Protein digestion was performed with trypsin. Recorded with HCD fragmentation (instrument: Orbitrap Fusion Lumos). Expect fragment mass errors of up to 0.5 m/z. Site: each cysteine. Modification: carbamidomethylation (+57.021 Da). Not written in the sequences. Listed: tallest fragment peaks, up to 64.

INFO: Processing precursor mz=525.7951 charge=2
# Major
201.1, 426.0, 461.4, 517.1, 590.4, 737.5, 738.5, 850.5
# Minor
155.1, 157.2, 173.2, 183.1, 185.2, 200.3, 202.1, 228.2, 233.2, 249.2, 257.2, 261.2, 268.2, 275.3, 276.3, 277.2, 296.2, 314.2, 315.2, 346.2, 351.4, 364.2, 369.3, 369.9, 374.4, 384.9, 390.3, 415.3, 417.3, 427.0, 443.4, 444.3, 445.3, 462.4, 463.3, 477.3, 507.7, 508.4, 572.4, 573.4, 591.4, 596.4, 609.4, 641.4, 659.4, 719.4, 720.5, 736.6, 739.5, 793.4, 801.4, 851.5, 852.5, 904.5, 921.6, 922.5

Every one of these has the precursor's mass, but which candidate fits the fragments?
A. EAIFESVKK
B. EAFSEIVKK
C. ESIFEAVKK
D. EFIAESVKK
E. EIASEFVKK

Candidate A. b and y ions matched: 13 for A, 8 for B, 8 for C, 9 for D and 9 for E.

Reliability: 0.99
Labelled peaks: 173.2 is a2, 183.1 is b2-18, 201.1 is b2, 257.2 is y2-18, 275.3 is y2, 296.2 is b3-18, 314.2 is b3, 369.3 is y6^2+, 374.4 is y3, 426.0 is y7^2+, 443.4 is b4-18 or y4-18, 461.4 is y4, 462.4 is y4 isotope, 517.1 is parent-18^2+, 572.4 is b5-18, 590.4 is y5, 591.4 is y5 isotope, 659.4 is b6-18, 719.4 is y6-18, 737.5 is y6, 738.5 is y6 isotope, 850.5 is y7, 851.5 is y7 isotope, 904.5 is b8, 921.6 is y8